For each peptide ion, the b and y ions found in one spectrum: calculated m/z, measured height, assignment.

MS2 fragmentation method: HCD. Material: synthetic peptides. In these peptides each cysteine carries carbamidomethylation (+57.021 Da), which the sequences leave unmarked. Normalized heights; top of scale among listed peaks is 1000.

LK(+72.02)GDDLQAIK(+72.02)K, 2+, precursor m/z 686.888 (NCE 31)
147.113|209 y1
314.207|574 b2
330.208|24 y5(2+)
347.229|691 y2
357.687|3 b6(2+)
371.229|87 b3
421.716|16 b7(2+)
444.263|6 y7(2+)
457.235|18 b8(2+)
460.313|201 y3
486.256|50 b4
531.350|283 y4
601.283|114 b5
630.346|223 y10(2+)
659.409|110 y5
714.367|58 b6
772.493|109 y6
842.425|34 b7
887.520|102 y7
913.463|105 b8
1002.547|110 y8
1026.547|21 b9
1059.568|1000 y9
1226.663|1 b10
1259.684|91 y10

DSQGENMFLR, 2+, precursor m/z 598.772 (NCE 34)
175.119|494 y1
203.066|99 b2
288.203|151 y2
388.146|56 b4
435.271|256 y3
566.312|147 y4
680.355|250 y5
809.397|190 y6
866.419|1000 y7
994.477|99 y8

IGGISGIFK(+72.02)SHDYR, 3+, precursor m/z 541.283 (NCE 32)
171.113|438 b2
175.119|1000 y1
228.134|693 b3
338.182|900 y2
341.218|76 b4
428.250|71 b5
439.212|136 y6(2+)
453.209|180 y3
485.272|93 b6
512.746|187 y7(2+)
590.268|244 y4
597.799|84 y9(2+)
641.315|792 y10(2+)
642.833|34 b12(2+)
677.300|580 y5
697.857|48 y11(2+)
724.364|7 b13(2+)
726.367|112 y12(2+)
745.424|5 b8
754.878|431 y13(2+)
877.416|436 y6
1024.485|569 y7
1137.569|48 y8
1194.590|145 y9
1281.622|215 y10

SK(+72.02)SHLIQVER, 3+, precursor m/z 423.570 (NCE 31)
175.119|640 y1
256.627|117 b4(2+)
266.148|35 y4(2+)
288.155|136 b2
304.162|195 y2
313.169|138 b5(2+)
322.690|33 y5(2+)
369.711|24 b6(2+)
379.232|98 y6(2+)
403.230|525 y3
433.740|20 b7(2+)
447.761|198 y7(2+)
483.274|42 b8(2+)
491.277|413 y8(2+)
512.246|434 b4
531.289|1000 y4
591.336|282 y9(2+)
625.330|383 b5
644.373|638 y5
738.414|62 b6
757.457|285 y6
866.473|12 b7
894.516|6 y7
981.548|17 y8